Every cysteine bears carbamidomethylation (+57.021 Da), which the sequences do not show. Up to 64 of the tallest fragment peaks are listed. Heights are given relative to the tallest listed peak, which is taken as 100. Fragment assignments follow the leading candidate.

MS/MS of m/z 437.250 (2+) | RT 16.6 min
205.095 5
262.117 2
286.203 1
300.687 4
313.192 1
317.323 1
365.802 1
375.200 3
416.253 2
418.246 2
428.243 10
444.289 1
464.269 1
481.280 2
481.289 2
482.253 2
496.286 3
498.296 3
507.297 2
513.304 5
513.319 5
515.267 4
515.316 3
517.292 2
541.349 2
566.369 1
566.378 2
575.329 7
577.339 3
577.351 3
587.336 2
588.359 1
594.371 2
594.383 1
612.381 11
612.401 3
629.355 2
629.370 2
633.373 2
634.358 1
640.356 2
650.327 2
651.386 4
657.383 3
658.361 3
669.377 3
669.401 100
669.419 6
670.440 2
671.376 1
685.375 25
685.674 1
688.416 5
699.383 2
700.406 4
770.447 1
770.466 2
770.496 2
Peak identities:
205.095	b2
262.117	b3
428.243	p-H2O++
496.286	y5-NH3
513.319	y5
517.292	b5
612.381	y6
657.383	a7
669.401	y7
685.375	b7
Matches: {"GFGVRPALG": "99%"}
Theoretical neutral mass: 872.4868 Da
Protein: Sugar kinase (CA606_03675, A0A290MI83)
Protein positions: 115-123
Organism: Caulobacter vibrioides
Specificity: one end was not made by the enzyme
Stretches of unproven order: G1-F2, P6-A7, L8-G9

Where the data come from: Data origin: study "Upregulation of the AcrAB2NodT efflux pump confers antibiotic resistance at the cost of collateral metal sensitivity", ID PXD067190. Sample organism: Caulobacter vibrioides. Sample details: material: whole cells (total protein fraction). Proteins were digested with trypsin. The spectra were recorded on timsTOF Pro.